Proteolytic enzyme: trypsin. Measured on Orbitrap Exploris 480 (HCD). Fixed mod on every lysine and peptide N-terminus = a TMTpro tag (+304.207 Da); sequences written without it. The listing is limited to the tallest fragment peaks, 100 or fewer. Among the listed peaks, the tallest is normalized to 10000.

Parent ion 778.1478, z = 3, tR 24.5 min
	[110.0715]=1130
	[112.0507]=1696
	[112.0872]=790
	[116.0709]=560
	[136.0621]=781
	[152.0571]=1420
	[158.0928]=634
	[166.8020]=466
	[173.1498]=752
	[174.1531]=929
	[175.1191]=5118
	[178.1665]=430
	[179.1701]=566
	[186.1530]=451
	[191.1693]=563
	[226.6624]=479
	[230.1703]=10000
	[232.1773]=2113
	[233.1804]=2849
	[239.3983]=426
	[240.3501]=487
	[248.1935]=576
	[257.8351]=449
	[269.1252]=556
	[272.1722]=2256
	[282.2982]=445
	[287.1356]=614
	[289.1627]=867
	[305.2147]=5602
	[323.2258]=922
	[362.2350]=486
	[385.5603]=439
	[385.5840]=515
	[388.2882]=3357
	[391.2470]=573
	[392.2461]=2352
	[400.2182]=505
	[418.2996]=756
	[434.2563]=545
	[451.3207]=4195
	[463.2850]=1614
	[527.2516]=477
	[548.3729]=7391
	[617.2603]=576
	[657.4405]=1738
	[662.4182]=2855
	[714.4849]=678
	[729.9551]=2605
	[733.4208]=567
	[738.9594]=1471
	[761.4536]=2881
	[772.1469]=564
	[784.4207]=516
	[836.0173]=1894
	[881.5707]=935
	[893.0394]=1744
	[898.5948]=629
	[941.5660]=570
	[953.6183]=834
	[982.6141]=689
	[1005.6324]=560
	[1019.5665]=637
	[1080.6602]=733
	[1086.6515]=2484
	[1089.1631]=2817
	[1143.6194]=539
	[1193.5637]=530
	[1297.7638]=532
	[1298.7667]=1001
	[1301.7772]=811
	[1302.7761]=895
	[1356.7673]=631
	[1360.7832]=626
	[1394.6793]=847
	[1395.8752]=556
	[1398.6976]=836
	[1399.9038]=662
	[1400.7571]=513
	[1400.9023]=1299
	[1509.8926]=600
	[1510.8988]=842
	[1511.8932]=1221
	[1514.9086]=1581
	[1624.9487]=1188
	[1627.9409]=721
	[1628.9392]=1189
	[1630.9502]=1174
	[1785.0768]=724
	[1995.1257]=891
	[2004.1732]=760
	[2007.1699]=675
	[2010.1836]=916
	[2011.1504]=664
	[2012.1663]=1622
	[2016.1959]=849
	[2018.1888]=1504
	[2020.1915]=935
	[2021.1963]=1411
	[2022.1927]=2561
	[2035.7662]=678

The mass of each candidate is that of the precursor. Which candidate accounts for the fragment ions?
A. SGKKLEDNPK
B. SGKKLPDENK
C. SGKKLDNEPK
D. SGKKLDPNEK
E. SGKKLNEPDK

Option A. Matched b and y ions: 11 for A, 6 for B, 9 for C, 6 for D and 6 for E.

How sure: 99%
Matched peaks: 451.32: y1 | 548.37: y2 | 662.42: y3 | 1019.57: y6 | 392.25: b1 | 881.57: b3 | 657.44: b4²⁺ | 836.02: b7²⁺ | 1785.08: b8 | 893.04: b8²⁺ | 941.57: b9²⁺ | 772.15: parent-H2O³⁺ | 305.21: intact tag